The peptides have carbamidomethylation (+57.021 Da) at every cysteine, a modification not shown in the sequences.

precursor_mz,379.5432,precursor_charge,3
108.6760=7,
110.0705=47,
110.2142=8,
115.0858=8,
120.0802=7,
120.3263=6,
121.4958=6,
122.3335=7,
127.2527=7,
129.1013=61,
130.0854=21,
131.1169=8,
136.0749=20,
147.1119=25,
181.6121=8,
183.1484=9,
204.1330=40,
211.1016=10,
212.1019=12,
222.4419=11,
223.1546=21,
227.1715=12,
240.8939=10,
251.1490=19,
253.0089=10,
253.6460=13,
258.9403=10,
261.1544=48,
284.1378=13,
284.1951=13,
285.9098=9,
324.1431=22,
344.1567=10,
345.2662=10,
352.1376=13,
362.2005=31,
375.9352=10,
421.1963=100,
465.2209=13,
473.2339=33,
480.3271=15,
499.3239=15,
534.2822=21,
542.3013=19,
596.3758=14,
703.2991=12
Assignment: PWHILQTGGK (0.99)
Mods: none | Molecular formula: C53H81N15O13 | Precursor error: -5.3 ppm | Explained intensity: 62% | Neutral mass: 1135.608 Da
Fragment matches: {"110.0705": "imm H", "129.1013": "y1-H2O+", "130.0854": "y1-NH3+", "147.1119": "y1+", "204.1330": "y2+", "211.1016": "b3++", "223.1546": "int HI-CO", "251.1490": "int HI", "261.1544": "y3+", "284.1378": "b2+", "324.1431": "int WH", "344.1567": "int QTGG", "362.2005": "y4+", "421.1963": "b3+", "473.2339": "y5-NH3+", "534.2822": "b4+"}

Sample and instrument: Protein cleavage by trypsin. Measured on Orbitrap Fusion Lumos (HCD).